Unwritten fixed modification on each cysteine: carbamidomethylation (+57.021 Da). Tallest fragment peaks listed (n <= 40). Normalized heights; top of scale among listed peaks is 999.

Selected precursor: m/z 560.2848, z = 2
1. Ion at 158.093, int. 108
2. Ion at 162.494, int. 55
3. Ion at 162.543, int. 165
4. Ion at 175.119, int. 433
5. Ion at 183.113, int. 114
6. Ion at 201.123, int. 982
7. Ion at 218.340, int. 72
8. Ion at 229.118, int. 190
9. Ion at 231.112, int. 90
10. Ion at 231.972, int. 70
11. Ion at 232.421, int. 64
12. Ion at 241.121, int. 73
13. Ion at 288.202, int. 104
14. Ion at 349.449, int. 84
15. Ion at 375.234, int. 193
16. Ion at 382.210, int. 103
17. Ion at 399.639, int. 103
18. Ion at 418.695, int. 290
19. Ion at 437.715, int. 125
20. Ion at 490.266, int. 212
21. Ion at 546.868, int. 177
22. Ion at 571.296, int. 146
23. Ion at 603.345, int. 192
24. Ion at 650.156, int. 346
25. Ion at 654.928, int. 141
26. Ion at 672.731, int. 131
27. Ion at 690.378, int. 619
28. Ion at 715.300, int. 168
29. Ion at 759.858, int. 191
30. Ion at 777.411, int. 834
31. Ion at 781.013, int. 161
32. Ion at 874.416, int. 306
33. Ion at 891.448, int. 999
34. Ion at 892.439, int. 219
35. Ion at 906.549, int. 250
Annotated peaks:
175.119	y1
375.234	y3
490.266	y4
603.345	y5
690.378	y6
777.411	y7
891.448	y8
229.118	b2
158.093	y1-NH3
874.416	y8-NH3
437.715	y8-NH3^2
201.123	a2
Suggested sequence: DLNSSIDISR, 0.99
Modified residues: none | Chemical formula: C45H78N14O19 | Monoisotopic mass: 1118.5568 Da | Mass error: -1.5 ppm | Intensity explained: 61% | Bond coverage: 7 of 9 | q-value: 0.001 | Neutral mass: 1118.555 Da | Residues the ladder does not order: D1-L2, I8-S9

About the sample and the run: Sampled organism(s): Carassius carassius. The sample was digested using trypsin. Recorded on Q Exactive.